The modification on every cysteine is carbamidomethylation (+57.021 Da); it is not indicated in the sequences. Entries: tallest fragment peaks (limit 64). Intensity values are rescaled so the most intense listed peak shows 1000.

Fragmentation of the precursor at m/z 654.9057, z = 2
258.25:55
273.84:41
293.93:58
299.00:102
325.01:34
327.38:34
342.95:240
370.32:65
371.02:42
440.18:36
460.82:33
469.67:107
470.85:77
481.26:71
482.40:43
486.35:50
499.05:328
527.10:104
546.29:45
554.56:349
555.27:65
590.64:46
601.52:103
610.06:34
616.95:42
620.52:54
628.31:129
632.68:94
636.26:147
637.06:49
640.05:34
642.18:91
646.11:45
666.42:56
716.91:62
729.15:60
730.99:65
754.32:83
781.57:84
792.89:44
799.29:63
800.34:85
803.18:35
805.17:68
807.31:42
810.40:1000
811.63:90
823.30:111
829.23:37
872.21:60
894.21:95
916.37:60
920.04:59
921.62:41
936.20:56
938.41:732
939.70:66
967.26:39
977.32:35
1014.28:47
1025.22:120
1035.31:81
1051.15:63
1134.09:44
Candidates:
1. SLGIQPNILVVR | 99%
Explained intensity: 43%
Bonds covered: 4 of 11
Protein: CTP synthase (pyrG, A0A2T5IF39)
Position in protein: 201-212
Observed mass: 1307.797 Da
Peak annotations: 371.02: b4 | 469.67: y8(2+) | 481.26: b5-H2O | 486.35: y4 | 499.05: b5 | 554.56: y10(2+) | 810.40: y7 | 823.30: b8 | 938.41: y8

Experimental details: Taxon: Trichococcus patagoniensis. Sample conditions: strain: DSM 18806T; material: cells; treatment: growth at 30 °C; extract: French press lysate, in-gel tryptic digest; fraction: gel slice a. Peptides were produced with trypsin as the protease. MS instrument: LTQ Orbitrap | fragmentation: CID. Low-resolution MS/MS; allow 0.5 m/z on fragment masses.